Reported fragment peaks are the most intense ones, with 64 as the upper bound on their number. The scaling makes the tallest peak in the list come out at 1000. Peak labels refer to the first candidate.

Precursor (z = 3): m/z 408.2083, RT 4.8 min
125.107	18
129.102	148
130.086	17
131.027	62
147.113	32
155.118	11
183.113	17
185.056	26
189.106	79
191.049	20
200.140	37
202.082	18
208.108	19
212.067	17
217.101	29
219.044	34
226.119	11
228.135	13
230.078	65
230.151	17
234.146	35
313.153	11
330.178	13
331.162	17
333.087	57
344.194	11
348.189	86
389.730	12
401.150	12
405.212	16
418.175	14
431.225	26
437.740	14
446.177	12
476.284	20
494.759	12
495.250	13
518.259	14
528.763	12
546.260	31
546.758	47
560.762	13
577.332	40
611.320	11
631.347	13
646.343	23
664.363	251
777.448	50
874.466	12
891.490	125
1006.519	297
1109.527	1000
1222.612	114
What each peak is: [(147.113, "y1 +K"), (234.146, "y2 +S"), (348.189, "y3 +N"), (476.284, "y4 +K"), (577.332, "y5 +T"), (664.363, "y6 +S"), (777.448, "y7 +L"), (891.490, "y8 +N"), (1006.519, "y9 +D"), (1109.527, "y10 +C"), (217.101, "b2 +LC"), (129.102, "y1-H2O"), (130.086, "y1-NH3"), (330.178, "y3-H2O"), (331.162, "y3-NH3"), (874.466, "y8-NH3"), (437.740, "y8-NH3²⁺"), (494.759, "y9-H2O²⁺"), (495.250, "y9-NH3²⁺"), (546.260, "y10-H2O²⁺"), (546.758, "y10-NH3²⁺"), (189.106, "a2"), (1222.612, "parent"), (191.049, "int(CD-CO)"), (200.140, "int(NL-CO)"), (202.082, "int(NS)"), (219.044, "int(CD)"), (228.135, "int(NL)"), (230.078, "int(DN)"), (230.151, "int(TK)"), (333.087, "int(CDN)"), (344.194, "int(TKN)"), (431.225, "int(STKN)")]
What it could be: {"LCDNLSTKNSK": 0.99}
Mods: none | Chemical formula: C49H87N15O19S | Mass error: +0.6 ppm | Bond coverage: 10 of 10 | Protein: Vitamin D-binding protein (GC, Q3MHN5) | Protein positions: 284-294 | Order not fixed by the main ion series: none

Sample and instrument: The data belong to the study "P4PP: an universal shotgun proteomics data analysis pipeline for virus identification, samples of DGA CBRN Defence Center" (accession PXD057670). A shotgun proteomics data analysis pipeline and database were developed to identify human-infectious virus species from proteomic data. For evaluation, supernatants of Vero cell cultures infected with three Togaviridae (Rio Negro, Sindbis and Pixuna virus) and a negative sample were analysed. Experimental condition: strain: Vero; material: cell culture supernatant; extract: SP3 bead-based trypsin digest. The peptides result from digestion with trypsin. Acquisition instrument: Q Exactive.